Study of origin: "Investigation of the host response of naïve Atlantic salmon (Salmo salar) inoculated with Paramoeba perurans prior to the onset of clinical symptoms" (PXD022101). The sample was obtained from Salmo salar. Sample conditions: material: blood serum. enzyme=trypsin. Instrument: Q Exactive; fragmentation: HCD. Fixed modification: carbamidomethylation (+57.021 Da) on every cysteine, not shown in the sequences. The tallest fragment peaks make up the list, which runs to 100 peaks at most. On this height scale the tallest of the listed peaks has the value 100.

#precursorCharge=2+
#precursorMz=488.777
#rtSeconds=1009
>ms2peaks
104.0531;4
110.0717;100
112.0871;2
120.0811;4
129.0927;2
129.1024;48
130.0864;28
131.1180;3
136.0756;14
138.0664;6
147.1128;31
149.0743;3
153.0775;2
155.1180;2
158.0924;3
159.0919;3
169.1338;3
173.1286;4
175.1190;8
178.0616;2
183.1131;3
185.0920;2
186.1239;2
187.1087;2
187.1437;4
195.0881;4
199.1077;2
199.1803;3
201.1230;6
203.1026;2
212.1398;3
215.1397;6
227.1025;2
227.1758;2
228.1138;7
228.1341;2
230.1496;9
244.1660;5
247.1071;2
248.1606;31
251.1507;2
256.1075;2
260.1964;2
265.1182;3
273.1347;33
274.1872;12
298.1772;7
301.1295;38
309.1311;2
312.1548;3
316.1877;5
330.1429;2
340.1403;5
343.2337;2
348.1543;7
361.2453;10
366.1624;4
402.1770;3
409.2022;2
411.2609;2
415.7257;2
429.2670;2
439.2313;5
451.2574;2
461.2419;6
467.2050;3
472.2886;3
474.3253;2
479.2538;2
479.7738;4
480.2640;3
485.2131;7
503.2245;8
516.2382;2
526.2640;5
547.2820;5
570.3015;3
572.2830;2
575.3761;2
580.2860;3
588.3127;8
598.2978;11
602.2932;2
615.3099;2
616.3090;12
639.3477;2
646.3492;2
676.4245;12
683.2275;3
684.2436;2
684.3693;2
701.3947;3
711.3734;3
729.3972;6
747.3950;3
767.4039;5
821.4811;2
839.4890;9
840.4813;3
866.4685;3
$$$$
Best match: HYTTLLTK 50%; else HYTTILTK 50%
The sequence fits with Ile and with Leu.
Observed mass: 975.539 Da
Ions assigned for the first candidate: immonium H 110.0717, y_1-H2O 129.1024, b_2 301.1295, a_2 273.1347, y_1 147.1128, y_2 248.1606, y_1-NH3 130.0864, immonium Y 136.0756, b_5 616.3090, y_6 676.4245, b_5-H2O 598.2978, y_3 361.2453, y_7 839.4890, y_2-H2O 230.1496, a_5 588.3127, b_4 503.2245, internal TTL-H2O 298.1772, b_4-H2O 485.2131, b_6 729.3972, internal TL 215.1397, internal TTL 316.1877, prec-H2O 2+ 479.7738, internal TL-CO 187.1437, b_3 402.1770, internal YT 265.1182, prec-NH3 2+ 480.2640, internal LL-CO 199.1803, a_6 701.3947, y_4 474.3253, internal TT 203.1026, internal YTTL 479.2538, b_7 2+ 415.7257, y_3-H2O 343.2337, y_7-H2O 821.4811, y_5 575.3761, internal TT-H2O 185.0920, internal YT-H2O 247.1071, internal LL 227.1758